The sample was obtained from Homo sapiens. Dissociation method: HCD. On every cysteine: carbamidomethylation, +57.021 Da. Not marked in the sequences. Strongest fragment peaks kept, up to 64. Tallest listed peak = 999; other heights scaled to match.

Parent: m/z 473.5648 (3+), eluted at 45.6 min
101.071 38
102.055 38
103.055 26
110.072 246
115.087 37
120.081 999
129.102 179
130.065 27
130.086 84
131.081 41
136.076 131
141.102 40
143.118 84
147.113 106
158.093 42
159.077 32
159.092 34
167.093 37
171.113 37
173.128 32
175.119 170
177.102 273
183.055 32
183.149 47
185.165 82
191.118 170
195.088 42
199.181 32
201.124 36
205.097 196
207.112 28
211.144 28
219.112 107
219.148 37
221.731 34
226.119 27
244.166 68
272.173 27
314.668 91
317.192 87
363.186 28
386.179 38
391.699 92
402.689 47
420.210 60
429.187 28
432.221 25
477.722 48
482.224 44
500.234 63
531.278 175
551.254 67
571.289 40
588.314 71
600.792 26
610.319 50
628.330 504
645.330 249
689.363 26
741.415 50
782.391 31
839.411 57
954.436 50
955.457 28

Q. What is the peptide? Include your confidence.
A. FAVFDGHGGVDAAR
ID confidence: high, 99%
Runners-up: none

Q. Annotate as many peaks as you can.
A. 110.072 (immonium H); 120.081 (immonium F); 143.118 (internal AV-CO); 158.093 (y1-NH3); 167.093 (internal GH-CO); 171.113 (internal AV); 175.119 (y1); 191.118 (a2); 195.088 (internal GH); 219.112 (b2); 317.192 (y3); 391.699 (y8++); 420.210 (y9++); 432.221 (y4); 477.722 (y10++); 551.254 (y11++); 571.289 (y6-NH3); 588.314 (y6); 600.792 (y12++); 645.330 (y7); 782.391 (y8); 839.411 (y9); 954.436 (y10)